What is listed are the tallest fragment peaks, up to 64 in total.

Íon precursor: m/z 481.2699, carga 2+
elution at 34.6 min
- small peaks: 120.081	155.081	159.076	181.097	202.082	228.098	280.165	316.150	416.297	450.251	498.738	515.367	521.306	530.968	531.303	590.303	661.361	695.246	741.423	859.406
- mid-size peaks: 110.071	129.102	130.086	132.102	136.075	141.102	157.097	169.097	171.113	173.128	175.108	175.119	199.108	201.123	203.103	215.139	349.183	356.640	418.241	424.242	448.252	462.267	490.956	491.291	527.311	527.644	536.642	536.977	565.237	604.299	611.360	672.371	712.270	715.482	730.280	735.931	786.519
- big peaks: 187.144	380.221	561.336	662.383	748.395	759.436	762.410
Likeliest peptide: TTPTVISSR
Certainty: confident, 99%
Mods: none; Calculated mass: 960.5240 Da; Intensity explained: 34%; Bonds covered: 6 of 8; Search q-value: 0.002; Protein match: Mucin-5B (MUC5B, Q9HC84); Species: Homo sapiens; Neutral mass: 960.525 Da; Order not fixed by the main ion series: none
What each peak is: 175.12 (y(1)); 349.18 (y(3)); 462.27 (y(4)); 561.34 (y(5)); 662.38 (y(6)); 759.44 (y(7)); 380.22 (y(7)(2+)); 203.10 (b(2)); 741.42 (y(7)-18); 175.11 (a(2))

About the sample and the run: Taxonomy: Homo sapiens. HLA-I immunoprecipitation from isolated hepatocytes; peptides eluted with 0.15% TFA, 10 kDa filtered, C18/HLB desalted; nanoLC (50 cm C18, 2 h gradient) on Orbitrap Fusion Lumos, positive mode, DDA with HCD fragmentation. There was no protease digestion in this experiment. Instrument: Orbitrap Fusion Lumos; fragmentation: HCD.